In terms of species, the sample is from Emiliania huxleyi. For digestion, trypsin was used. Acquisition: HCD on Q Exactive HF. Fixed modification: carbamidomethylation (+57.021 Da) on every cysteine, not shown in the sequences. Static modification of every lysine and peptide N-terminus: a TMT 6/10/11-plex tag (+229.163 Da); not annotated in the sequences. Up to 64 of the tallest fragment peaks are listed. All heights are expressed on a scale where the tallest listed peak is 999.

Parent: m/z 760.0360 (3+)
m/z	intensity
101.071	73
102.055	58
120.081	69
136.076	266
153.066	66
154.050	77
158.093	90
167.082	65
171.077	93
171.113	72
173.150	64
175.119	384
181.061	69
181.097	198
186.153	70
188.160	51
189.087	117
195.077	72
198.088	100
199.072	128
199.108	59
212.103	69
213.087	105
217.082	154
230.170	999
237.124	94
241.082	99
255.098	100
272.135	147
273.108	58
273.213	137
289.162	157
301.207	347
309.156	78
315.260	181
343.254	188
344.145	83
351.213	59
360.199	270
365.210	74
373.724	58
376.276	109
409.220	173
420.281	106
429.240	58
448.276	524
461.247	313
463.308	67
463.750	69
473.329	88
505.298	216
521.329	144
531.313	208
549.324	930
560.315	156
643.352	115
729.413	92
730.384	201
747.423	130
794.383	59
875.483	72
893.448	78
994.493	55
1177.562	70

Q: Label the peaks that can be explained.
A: {"y1 +R": 175.119, "y2 +N": 289.162, "y3 +A": 360.199, "y4 +T": 461.247, "y5 +V": 560.315, "y7 +SM(+15.99)": 794.383, "b1 +A": 301.207, "b2 +F": 448.276, "b3 +T": 549.324, "b5 +PT": 747.423, "b6 +Q": 875.483, "y1-NH3": 158.093, "y2-NH3": 272.135, "y6-CH4SO": 643.352, "y7-CH4SO": 730.384, "y8-CH4SO": 893.448, "y9-CH4SO": 994.493, "b3-H2O": 531.313, "b5-H2O": 729.413, "a1": 273.213, "a2": 420.281, "a3": 521.329, "internal-TP-CO": 171.113, "internal-TP-H2O": 181.097, "internal-SE-CO": 189.087, "internal-SE-H2O": 199.072, "internal-TP": 199.108, "internal-SE": 217.082, "Imm-Q": 101.071, "Imm-E": 102.055, "Imm-F": 120.081, "Imm-Y": 136.076, "whole tag": 230.170}

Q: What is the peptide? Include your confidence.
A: AFTPTQSEETYSM(+15.99)VTANR
Confidence: 99%